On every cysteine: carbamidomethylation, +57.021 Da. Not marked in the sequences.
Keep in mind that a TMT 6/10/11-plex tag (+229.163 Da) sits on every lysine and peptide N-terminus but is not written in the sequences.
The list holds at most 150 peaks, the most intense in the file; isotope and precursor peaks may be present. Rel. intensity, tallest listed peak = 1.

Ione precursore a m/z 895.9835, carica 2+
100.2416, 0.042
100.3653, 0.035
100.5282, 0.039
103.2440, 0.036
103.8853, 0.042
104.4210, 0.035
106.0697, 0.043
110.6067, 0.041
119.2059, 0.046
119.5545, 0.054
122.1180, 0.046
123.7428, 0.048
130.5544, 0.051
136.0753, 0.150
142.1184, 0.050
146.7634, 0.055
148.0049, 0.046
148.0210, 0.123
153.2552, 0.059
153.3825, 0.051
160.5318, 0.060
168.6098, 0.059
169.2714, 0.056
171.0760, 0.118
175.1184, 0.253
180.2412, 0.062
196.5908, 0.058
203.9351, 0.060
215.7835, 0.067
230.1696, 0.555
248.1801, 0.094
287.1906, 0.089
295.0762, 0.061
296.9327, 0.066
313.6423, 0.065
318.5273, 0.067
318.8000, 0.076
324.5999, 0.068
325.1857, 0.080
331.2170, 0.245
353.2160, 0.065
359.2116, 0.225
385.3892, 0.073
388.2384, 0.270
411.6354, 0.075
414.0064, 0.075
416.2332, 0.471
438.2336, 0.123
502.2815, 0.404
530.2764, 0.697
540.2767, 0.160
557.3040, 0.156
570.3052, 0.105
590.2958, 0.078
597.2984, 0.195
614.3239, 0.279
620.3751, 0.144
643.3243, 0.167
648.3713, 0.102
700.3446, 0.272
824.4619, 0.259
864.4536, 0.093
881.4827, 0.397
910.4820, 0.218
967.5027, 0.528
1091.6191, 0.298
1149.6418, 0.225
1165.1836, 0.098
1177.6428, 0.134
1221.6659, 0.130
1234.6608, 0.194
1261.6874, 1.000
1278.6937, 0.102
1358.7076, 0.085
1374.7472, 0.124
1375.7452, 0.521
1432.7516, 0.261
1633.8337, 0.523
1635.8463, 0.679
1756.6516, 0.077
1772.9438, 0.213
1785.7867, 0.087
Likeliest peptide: EGNP[Oxidation]GPLGPIGP[Oxidation]P[Oxidation]GVR (moderate)
Ion assignments:
1261.6874	y13
530.2764	b3
230.1696	intact tag
967.5027	b8
416.2332	b2
502.2815	a3
881.4827	y9
1091.6191	y11
614.3239	y6
700.3446	b5
388.2384	a2
1432.7516	y15
824.4619	y8
175.1184	y1
331.2170	a1
359.2116	b1
1149.6418	a10
910.4820	b7
597.2984	y6-NH3
1234.6608	b11
643.3243	b4
540.2767	y5-NH3
557.3040	y5
1177.6428	b10
438.2336	int. P[Oxidation]GPLG
171.0760	int. P[Oxidation]G
864.4536	y9-NH3
1358.7076	y14-NH3
325.1857	int. GPLG

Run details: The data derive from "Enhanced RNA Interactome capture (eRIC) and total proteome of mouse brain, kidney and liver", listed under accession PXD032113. The sample is from Mus musculus. The sample: strain: C57BL/6J; genotype: wild type. Digestion: trypsin. MS used: Orbitrap Fusion Lumos.